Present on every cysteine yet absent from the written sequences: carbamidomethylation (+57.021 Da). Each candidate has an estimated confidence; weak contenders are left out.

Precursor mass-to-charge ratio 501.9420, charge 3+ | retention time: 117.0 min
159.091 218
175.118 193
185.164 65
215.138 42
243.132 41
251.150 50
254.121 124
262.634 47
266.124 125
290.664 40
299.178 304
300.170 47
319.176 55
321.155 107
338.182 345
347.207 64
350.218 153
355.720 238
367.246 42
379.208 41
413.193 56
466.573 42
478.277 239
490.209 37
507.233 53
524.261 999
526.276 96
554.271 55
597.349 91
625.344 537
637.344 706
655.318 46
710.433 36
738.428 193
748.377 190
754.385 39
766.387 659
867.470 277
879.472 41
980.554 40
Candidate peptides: {"VIHQFLELWYR": "99%"}
Molecular formula: C74H106N18O16
Calculated mass: 1502.8034 Da
Precursor error: +0.5 ppm
Explained intensity: 87%
Cleavages seen: 8 of 10
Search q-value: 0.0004
Organism: Arabidopsis thaliana
Order not fixed by the main ion series: V1-H3
Ion assignments:
159.091 218 Imm-W
175.118 193 y1
185.164 65 a2
215.138 42 LE-CO internal
243.132 41 LE internal
251.150 50 IH internal
254.121 124 y3-NH3^2+
262.634 47 y3^2+
266.124 125 HQ internal
290.664 40 n/a
299.178 304 n/a
300.170 47 LW internal
319.176 55 y4^2+
321.155 107 y2-NH3
338.182 345 y2
347.207 64 n/a
350.218 153 b3
355.720 238 n/a
367.246 42 n/a
379.208 41 IHQ internal
413.193 56 HQF internal
466.573 42 n/a
478.277 239 b4
490.209 37 n/a
507.233 53 y3-NH3
524.261 999 y3
526.276 96 IHQF internal
554.271 55 n/a
597.349 91 a5
625.344 537 b5
637.344 706 y4
655.318 46 n/a
710.433 36 a6
738.428 193 b6
748.377 190 y5-H2O
754.385 39 n/a
766.387 659 y5
867.470 277 b7
879.472 41 y6
980.554 40 b8

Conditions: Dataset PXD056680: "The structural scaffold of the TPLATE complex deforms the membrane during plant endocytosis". In terms of species, the sample is from Arabidopsis thaliana. The digesting enzyme was trypsin.